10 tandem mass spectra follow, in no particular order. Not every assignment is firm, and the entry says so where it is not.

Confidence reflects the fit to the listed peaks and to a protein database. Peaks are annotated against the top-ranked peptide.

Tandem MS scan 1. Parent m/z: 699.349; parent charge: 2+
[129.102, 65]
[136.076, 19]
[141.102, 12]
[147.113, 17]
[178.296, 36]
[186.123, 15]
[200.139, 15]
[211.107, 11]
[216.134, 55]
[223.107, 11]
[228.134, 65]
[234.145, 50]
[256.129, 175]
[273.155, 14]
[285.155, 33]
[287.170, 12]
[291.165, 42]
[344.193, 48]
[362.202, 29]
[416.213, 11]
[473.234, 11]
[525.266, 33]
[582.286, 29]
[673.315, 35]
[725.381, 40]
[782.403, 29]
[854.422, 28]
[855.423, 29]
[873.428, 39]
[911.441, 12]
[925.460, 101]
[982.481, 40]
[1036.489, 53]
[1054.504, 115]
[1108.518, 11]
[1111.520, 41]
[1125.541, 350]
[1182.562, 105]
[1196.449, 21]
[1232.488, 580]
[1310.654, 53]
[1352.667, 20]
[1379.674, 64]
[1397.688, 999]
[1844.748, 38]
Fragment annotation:
mz,ion
147.11,y1
234.15,y2
362.20,y3
525.27,y4
725.38,y6
854.42,y7
925.46,y8
1054.50,y9
1125.54,y10
1310.65,y11
273.16,b2
344.19,b3
473.23,b4
673.32,b6
873.43,b8
1036.49,b9
129.10,y1-H2O
216.13,y2-H2O
1108.52,y10-NH3
256.13,b2-NH3
855.42,b8-H2O
1397.69,parent
136.08,Y immonium
First choice: SK[Carbamidomethyl]AEAESLYQSK (65%); alternatively [Carbamidomethyl]-SKAEAESLYQSK (5%)
The peaks do not settle the modification site.

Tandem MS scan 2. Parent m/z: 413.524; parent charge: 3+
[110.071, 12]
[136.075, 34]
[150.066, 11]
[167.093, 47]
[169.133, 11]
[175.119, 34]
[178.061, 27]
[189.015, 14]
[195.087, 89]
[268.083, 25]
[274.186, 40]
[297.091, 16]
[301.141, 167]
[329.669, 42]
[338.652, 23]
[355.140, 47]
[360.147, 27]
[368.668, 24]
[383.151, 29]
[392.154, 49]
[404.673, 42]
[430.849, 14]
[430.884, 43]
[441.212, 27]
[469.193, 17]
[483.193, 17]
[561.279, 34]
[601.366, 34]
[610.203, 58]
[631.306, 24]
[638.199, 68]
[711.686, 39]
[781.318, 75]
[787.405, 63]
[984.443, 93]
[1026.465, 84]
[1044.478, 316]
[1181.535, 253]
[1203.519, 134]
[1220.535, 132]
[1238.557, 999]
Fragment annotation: -
First choice: unknown

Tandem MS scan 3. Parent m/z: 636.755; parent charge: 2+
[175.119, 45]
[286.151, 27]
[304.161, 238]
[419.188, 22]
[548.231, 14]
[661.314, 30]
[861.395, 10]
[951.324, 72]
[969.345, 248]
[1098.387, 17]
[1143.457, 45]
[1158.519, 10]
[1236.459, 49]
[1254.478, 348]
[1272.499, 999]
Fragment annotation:
mz,ion
175.12,y1
304.16,y2
419.19,y3
548.23,y4
661.31,y5
861.40,y7
1143.46,y9
969.35,b8
1098.39,b9
286.15,y2-H2O
1272.50,parent
First choice: EMEAELEDER plus a sodium ion in place of a proton (+21.982 Da), site not determined (90%)
Source protein: Myosin-9 (MYH9, P35579)
Location: 1593-1602

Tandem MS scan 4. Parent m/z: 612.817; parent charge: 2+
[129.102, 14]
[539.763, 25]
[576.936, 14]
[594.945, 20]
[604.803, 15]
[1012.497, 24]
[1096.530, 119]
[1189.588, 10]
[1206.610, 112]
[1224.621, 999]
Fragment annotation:
mz,ion
539.76,b9²⁺
129.10,y1-H2O
1224.62,parent
First choice: VKVNKDDIQK and a calcium ion in place of two protons (+37.947 Da), position not fixed by the fragments (40%)

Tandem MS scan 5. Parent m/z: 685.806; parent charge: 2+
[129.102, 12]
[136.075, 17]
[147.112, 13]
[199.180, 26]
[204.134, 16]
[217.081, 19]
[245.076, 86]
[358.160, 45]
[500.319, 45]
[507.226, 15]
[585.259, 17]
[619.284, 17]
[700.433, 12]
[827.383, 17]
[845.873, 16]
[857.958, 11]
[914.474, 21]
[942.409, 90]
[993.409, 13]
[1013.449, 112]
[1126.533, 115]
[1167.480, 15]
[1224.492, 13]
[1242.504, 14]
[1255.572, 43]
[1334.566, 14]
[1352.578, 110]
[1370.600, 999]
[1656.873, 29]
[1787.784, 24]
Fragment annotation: -
First choice: unidentified

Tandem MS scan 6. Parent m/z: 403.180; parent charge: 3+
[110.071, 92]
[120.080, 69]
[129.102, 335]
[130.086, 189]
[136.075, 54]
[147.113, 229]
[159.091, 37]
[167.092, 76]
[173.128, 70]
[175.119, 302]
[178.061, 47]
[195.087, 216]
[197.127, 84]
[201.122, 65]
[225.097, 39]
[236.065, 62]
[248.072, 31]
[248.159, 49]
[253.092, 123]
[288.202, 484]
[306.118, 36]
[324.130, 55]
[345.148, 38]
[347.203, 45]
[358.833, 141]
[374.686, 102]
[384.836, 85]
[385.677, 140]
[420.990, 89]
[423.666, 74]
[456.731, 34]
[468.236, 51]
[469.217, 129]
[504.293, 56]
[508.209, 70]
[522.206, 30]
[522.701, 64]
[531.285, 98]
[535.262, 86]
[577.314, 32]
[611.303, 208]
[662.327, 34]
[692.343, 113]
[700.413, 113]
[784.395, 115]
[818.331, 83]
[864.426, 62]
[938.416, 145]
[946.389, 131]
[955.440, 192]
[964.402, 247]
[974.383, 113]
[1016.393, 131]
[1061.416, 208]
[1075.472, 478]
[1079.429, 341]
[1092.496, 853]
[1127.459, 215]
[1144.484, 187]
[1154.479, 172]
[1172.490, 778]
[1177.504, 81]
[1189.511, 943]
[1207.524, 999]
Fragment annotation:
mz,ion
147.11,y1
955.44,y8
1092.50,y9
253.09,b2
324.13,b3
423.67,b7²⁺
974.38,b8
1061.42,b9
129.10,y1-H2O
130.09,y1-NH3
938.42,y8-NH3
469.22,y8-H2O²⁺
1075.47,y9-NH3
306.12,b3-H2O
522.21,b9-H2O²⁺
522.70,b9-NH3²⁺
225.10,a2
946.39,a8
1207.52,parent
110.07,H immonium
First choice: DHALLEEQSK plus a calcium ion in place of two protons (+37.947 Da), site not determined (90%)
Source protein: Alpha-actinin-4 (ACTN4, O43707)
Location: 634-643

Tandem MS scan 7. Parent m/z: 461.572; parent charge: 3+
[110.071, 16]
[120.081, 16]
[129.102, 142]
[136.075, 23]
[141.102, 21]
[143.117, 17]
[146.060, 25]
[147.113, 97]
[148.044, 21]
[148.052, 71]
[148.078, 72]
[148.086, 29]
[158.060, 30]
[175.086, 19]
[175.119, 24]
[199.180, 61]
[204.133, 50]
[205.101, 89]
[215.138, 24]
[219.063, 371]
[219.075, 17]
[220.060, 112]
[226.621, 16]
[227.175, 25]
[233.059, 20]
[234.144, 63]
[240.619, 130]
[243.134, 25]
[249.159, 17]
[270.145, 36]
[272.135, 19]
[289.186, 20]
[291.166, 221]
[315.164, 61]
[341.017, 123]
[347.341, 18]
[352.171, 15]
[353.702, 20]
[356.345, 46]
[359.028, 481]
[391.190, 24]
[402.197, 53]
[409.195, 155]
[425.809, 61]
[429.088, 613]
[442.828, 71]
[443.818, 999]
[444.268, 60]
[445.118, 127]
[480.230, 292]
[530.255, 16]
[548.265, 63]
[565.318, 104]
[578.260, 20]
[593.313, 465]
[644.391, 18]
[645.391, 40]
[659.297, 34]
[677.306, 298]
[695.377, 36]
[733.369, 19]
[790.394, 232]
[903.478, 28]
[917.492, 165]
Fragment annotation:
mz,ion
147.11,y1
234.14,y2
548.27,y4
677.31,y5
790.39,y6
903.48,y7
272.14,b2
409.20,b3
205.10,b3²⁺
480.23,b4
240.62,b4²⁺
593.31,b5
353.70,b6²⁺
129.10,y1-H2O
530.26,y4-H2O
659.30,y5-H2O
565.32,a5
110.07,H immonium
First choice: RDHALLEE[Carbamidomethyl]QSK (25%); alternatively RDHALLEEQSK[Carbamidomethyl] (15%)
The peaks do not settle the modification site.

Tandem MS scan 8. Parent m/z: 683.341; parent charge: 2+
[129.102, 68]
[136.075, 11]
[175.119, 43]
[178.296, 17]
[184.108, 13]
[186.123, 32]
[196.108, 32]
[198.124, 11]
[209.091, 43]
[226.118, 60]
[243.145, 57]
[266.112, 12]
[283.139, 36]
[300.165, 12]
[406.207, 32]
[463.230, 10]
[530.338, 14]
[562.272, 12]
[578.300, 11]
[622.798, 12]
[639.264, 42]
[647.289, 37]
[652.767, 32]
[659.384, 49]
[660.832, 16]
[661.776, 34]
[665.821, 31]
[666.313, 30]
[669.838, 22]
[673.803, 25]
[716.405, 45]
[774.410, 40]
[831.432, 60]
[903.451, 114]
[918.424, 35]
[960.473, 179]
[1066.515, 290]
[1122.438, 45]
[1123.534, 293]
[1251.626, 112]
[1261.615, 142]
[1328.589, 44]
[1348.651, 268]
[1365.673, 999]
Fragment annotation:
mz,ion
175.12,y1
530.34,y4
716.41,y5
831.43,y6
960.47,y7
1123.53,y8
562.27,y8²⁺
1251.63,y9
243.15,b2
406.21,b3
226.12,b2-NH3
1365.67,parent
136.08,Y immonium
First choice: NKYEDE[Carbamidomethyl]INKR (35%); alternatively NKYED[Carbamidomethyl]EINKR (20%); alternatively NKYE[Carbamidomethyl]DEINKR (20%)
The peaks do not settle the modification site.

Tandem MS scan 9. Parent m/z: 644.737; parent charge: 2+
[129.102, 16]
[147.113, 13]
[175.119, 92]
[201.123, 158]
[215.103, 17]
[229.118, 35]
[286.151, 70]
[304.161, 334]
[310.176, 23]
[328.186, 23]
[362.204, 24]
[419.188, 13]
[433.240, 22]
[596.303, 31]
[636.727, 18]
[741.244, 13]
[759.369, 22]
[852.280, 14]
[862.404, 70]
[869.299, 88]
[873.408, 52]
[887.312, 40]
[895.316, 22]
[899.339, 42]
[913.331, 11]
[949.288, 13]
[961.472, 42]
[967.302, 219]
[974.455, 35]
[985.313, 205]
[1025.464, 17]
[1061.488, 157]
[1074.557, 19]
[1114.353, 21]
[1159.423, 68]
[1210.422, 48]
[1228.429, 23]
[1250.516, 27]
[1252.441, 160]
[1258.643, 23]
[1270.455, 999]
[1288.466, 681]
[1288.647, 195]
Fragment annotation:
mz,ion
175.12,y1
304.16,y2
419.19,y3
899.34,y7
1159.42,y9
741.24,b6
985.31,b8
1114.35,b9
286.15,y2-H2O
852.28,b7-H2O
967.30,b8-H2O
1288.47,parent
First choice: EMEAELEDER, carrying a calcium ion in place of two protons (+37.947 Da) at an undetermined site (90%)
Source protein: Myosin-9 (MYH9, P35579)
Location: 1593-1602

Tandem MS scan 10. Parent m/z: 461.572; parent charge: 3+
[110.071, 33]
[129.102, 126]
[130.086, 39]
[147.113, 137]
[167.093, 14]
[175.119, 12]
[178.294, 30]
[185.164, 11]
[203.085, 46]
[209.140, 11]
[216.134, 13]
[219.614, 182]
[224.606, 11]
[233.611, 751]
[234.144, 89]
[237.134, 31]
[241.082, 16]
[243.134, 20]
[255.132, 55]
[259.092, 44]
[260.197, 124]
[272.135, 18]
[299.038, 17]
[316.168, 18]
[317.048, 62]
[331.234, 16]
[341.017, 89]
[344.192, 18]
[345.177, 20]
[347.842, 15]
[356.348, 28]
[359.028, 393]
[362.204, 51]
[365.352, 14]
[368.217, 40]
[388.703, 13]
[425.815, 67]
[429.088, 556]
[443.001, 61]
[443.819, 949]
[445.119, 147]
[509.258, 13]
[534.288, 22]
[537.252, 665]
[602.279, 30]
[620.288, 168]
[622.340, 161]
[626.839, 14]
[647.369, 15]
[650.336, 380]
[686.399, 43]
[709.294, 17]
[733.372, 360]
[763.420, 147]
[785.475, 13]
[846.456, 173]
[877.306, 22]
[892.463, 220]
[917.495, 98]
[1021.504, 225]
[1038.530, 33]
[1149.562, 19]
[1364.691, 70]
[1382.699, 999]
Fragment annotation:
mz,ion
147.11,y1
234.14,y2
362.20,y3
620.29,y5
733.37,y6
846.46,y7
917.50,y8
272.14,b2
233.61,b3²⁺
537.25,b4
650.34,b5
763.42,b6
892.46,b7
1021.50,b8
1149.56,b9
129.10,y1-H2O
130.09,y1-NH3
216.13,y2-H2O
344.19,y3-H2O
345.18,y3-NH3
602.28,y5-H2O
224.61,b3-H2O²⁺
509.26,a4
622.34,a5
1382.70,parent
241.08,int EE-H2O
243.13,int LE
259.09,int EE
110.07,H immonium
First choice: RDH[Carbamidomethyl]ALLEEQSK (70%)

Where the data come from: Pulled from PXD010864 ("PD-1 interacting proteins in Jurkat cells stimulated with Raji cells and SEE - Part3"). Biological source: Homo sapiens. For digestion, trypsin was used. The instrument was Orbitrap Fusion Lumos. Fragment m/z values are singly charged equivalents where a charge could be assigned, and as recorded otherwise.